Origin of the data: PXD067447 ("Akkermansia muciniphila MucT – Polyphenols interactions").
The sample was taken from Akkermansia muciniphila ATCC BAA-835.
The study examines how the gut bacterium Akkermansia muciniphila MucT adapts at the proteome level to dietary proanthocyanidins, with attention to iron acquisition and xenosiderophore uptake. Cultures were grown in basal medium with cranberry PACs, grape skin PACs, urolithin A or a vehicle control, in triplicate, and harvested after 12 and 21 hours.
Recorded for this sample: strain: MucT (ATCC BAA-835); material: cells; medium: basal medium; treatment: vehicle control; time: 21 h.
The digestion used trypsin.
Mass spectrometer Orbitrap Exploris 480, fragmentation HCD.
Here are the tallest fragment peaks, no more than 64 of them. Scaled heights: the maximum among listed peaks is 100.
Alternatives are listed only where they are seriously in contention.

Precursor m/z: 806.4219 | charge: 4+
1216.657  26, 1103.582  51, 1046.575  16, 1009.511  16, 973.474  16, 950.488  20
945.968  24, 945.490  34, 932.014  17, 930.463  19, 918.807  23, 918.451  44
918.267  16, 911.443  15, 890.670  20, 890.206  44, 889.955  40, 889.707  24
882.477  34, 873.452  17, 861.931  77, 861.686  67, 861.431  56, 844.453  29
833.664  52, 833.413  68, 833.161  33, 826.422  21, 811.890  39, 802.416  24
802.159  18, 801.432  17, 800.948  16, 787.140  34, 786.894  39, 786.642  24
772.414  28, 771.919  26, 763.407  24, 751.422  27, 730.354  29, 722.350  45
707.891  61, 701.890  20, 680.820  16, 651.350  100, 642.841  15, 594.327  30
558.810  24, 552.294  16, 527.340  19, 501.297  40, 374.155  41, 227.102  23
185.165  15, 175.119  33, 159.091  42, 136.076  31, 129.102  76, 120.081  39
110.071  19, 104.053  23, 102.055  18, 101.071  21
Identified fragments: y1 175.12, y8 844.45, y10 1046.58, y11 1103.58, y11 2+ 552.29, y12 1216.66, y14 2+ 701.89, y15 2+ 751.42, y16 2+ 800.95, y17 2+ 882.48, y18 2+ 932.01, b11 2+ 680.82, b12 2+ 730.35, b13 2+ 811.89, b14 2+ 861.43, b16-NH3 2+ 945.97, parent-NH3 4+ 802.16, Imm-E 102.06, Imm-M 104.05, Imm-F 120.08, Imm-Y 136.08, parent-NH3 4+ isotope 802.42, b14 2+ isotope 861.93
Potential peptides:
- MREYKPYTSGFVYVVSVLGTTGGKANLER [very likely, 90%]
PTMs: none
Monoisotopic mass: 3221.6543 Da
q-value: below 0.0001
Protein match: Tryptophan synthase alpha chain (trpA, B2ULH0)
Measured neutral mass: 3221.658 Da